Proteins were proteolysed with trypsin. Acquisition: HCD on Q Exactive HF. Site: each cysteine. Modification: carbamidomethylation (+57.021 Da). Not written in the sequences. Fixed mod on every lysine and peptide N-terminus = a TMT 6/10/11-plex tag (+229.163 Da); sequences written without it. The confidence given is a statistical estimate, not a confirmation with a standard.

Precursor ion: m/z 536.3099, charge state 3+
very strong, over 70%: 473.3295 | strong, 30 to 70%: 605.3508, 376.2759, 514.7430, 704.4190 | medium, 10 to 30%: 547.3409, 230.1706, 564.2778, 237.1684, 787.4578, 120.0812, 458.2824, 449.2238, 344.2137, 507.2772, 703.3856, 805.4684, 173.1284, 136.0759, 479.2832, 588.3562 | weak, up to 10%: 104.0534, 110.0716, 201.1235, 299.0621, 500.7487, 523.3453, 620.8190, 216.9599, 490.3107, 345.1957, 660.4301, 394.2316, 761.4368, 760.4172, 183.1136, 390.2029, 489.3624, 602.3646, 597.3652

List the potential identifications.
DLFVTVDDPK 99%

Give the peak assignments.
120.0812 imm. F
173.1284 internal VT-CO
183.1136 internal VT-H2O
201.1235 internal VT
230.1706 cleaved tag
237.1684 y2++
345.1957 b1
376.2759 y1
458.2824 b2
473.3295 y2
588.3562 y3
605.3508 b3
703.3856 y4
704.4190 b4
787.4578 b5-H2O
805.4684 b5

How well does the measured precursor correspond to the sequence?
Since the calculated m/z is 536.3079, the error works out to +3.7 ppm.

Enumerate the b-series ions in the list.
b1, b2, b3, b4 and b5.